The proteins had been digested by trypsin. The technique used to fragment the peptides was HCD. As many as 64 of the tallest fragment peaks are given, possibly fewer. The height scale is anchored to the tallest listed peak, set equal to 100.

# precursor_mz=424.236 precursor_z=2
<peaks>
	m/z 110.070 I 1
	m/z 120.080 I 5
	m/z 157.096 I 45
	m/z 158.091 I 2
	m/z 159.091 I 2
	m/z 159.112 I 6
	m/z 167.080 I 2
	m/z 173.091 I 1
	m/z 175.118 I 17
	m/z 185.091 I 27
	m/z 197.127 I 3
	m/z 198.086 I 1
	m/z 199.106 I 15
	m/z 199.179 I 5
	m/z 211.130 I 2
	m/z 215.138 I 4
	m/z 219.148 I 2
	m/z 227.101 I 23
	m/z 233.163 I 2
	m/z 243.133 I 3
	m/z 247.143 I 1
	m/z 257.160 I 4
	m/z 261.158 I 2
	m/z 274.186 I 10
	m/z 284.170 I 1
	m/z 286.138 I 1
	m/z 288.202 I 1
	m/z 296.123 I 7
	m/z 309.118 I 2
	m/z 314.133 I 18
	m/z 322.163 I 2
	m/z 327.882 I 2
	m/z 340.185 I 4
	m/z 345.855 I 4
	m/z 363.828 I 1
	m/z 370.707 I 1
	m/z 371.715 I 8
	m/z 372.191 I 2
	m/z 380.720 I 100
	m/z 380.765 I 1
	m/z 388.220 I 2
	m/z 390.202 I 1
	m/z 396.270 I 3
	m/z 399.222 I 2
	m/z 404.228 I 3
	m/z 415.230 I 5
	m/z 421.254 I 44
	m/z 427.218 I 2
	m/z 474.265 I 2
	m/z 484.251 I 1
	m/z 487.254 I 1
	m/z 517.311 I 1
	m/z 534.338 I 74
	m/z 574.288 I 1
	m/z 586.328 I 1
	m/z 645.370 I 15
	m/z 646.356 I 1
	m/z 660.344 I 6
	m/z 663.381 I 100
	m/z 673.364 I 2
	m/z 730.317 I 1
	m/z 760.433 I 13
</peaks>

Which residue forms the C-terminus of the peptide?
Arginine [R].

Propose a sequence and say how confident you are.
1. SPELFVR: 0.99

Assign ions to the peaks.
- imm F, 120.080
- a2, 157.096
- y1-17, 158.091
- b2-18, 167.080
- y1, 175.118
- b2, 185.091
- int. PE-28, 199.106
- int. EL-28, 215.138
- int. FV-28, 219.148
- int. PE, 227.101
- int. LF-28, 233.163
- int. EL, 243.133
- int. FV, 247.143
- y2-17, 257.160
- int. LF, 261.158
- y2, 274.186
- a3, 286.138
- b3-18, 296.123
- b3, 314.133
- int. PEL, 340.185
- y6-18^2, 371.715
- int. ELF-18, 372.191
- y6^2, 380.720
- int. ELF, 390.202
- a4, 399.222
- y3-17, 404.228
- prec-18^2, 415.230
- y3, 421.254
- b4, 427.218
- int. PELF, 487.254
- y4-17, 517.311
- y4, 534.338
- b5, 574.288
- y5-18, 645.370
- y5-17, 646.356
- y5, 663.381
- y6, 760.433

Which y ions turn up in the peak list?
y1, y2, y3, y4, y5 and y6.

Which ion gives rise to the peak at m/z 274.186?
m/z 274.186 is assigned as y2, that is, the last 2 residues (VR), charge 1+.

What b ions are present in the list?
b2, b3, b4 and b5.

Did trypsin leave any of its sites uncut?
None present.